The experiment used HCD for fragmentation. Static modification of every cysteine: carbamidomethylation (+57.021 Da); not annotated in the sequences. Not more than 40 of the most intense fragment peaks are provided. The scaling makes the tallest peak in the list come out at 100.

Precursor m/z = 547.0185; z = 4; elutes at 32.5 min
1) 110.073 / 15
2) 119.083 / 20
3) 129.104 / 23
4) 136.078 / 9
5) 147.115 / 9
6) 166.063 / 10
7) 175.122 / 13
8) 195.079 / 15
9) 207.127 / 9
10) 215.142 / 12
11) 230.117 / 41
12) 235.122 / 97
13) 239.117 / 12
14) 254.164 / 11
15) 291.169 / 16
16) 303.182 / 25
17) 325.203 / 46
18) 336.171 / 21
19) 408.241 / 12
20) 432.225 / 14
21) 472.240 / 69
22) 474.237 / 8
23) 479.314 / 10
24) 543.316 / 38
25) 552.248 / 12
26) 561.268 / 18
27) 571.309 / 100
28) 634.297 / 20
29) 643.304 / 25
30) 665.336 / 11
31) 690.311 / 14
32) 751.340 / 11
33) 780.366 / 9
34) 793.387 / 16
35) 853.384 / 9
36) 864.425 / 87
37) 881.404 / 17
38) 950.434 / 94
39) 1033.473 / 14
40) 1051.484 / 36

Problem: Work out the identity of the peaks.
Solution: imm. H 110.073 | imm. Y 136.078 | y1 175.122 | internal PH-CO 207.127 | internal LT 215.142 | internal PH 235.122 | internal HT 239.117 | b2 254.164 | y2 303.182 | b3 325.203 | internal PHT 336.171 | b4-CH4SO 408.241 | y3 432.225 | b4 472.240 | a5 543.316 | y4 561.268 | b5 571.309 | y10-H2O^2 634.297 | y10^2 643.304 | y5 690.311 | y12^2 751.340 | y6 853.384 | y7 950.434 | y8-H2O 1033.473 | y8 1051.484

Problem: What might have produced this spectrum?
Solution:
* RPAM(+15.99)VLTDPHTPYEEEQR: 99%

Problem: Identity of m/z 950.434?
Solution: The signal at m/z 950.434 corresponds to y7, namely the last 7 residues (PYEEEQR), charge 1+.

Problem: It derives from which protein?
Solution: Interleukin-17 receptor A (IL17RA, Q96F46), residues 770 to 787.

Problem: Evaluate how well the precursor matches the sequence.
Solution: The calculated m/z equals 547.0140; accordingly, the error equals +8.2 ppm.

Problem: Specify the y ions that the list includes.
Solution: y1, y2, y3, y4, y5, y6, y7, y8, y10 and y12.